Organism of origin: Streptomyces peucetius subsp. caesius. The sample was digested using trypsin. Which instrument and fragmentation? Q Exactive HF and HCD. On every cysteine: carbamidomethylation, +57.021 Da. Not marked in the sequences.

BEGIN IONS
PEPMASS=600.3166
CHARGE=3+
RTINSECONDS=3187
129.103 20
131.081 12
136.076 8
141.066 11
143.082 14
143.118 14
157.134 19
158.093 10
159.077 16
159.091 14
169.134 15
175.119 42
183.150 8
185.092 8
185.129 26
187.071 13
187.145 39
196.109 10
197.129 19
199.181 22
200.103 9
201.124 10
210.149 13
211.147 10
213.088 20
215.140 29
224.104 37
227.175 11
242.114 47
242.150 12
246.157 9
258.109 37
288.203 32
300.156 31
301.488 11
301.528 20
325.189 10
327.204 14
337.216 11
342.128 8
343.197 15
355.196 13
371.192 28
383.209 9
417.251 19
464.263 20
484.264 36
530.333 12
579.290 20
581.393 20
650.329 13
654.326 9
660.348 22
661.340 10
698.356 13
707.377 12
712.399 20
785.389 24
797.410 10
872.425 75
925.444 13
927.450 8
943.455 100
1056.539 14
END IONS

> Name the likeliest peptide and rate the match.
GTTLLADAIASSVDTHAR, 0.99

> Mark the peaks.
a2 = 131.081, b2-H2O = 141.066, y1-NH3 = 158.093, b2 = 159.077, y1 = 175.119, b3-H2O = 242.114, y2 = 246.157, int(ADA) = 258.109, int(LAD) = 300.156, int(AIAS) = 343.197, b4-H2O = 355.196, int(LADA) = 371.192, y3 = 383.209, y4 = 484.264, y6 = 698.356, y7 = 785.389, y8 = 872.425, y9-H2O = 925.444, y9 = 943.455, y10 = 1056.539

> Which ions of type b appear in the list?
b2.

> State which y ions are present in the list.
y1, y2, y3, y4, y6, y7, y8, y9 and y10.

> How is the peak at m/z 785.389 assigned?
m/z: 785.389 | Ion: y7 | Description: the last 7 residues (SVDTHAR), charge 1+

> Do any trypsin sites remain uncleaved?
Missed sites: 0.